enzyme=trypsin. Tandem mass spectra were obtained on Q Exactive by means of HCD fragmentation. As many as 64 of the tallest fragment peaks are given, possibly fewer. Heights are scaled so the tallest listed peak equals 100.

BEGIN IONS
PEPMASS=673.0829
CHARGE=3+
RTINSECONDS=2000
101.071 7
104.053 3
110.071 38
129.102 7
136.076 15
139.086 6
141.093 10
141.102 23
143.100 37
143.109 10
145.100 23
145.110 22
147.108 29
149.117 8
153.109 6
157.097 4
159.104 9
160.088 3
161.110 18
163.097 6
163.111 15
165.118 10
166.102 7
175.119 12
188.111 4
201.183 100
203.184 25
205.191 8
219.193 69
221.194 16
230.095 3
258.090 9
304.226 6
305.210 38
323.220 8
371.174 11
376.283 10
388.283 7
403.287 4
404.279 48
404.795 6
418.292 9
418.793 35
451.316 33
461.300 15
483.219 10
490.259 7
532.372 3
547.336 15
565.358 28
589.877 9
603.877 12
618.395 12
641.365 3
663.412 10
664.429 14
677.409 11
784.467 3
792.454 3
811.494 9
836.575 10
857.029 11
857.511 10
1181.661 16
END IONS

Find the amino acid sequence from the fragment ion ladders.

The precursor ion (m/z 673.0829, charge 3+) has a neutral mass of 2016.227 Da.

From the C-terminus, the y series, with water plus one proton (19.018) as its origin:
y1 451.316: +432.298 = K(+304.21)
y2 565.358: +114.042 = N
y3 664.429: +99.071 = V
y4 811.494: +147.065 = F
y? 1181.661: +370.167 = an unresolved gap
Step from the final y ion to the whole peptide (MH+): 835.57 = tentatively K(+304.21) + V, after taking off the terminal +304.21, order unknown

b ions in order from the N-terminus, measured from a proton (1.007):
b1 404.279: +403.272 = V with the terminal +304.21
b2 836.575: +432.296 = K(+304.21)

These steps get as far as [+304.2054]-VK[+304.2054](370.167 Da)FVNK[+304.2054], leaving the gaps open.

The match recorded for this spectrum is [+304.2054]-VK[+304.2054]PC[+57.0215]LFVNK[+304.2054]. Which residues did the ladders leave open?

The gap of 370.167 is PC[+57.0215]L, calculated 370.167.
The whole peptide comes to 2016.232 Da, against 2016.227 measured.

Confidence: confident, 99%
Annotated peaks:
- whole tag, 305.210
- int. PC[+57.0215]L, 371.174
- a1, 376.283
- b1, 404.279
- b2(2+), 418.793
- y1, 451.316
- b4(2+), 547.336
- y2, 565.358
- b5(2+), 603.877
- y3, 664.429
- b6(2+), 677.409
- y4, 811.494
- b2, 836.575
- y7, 1181.661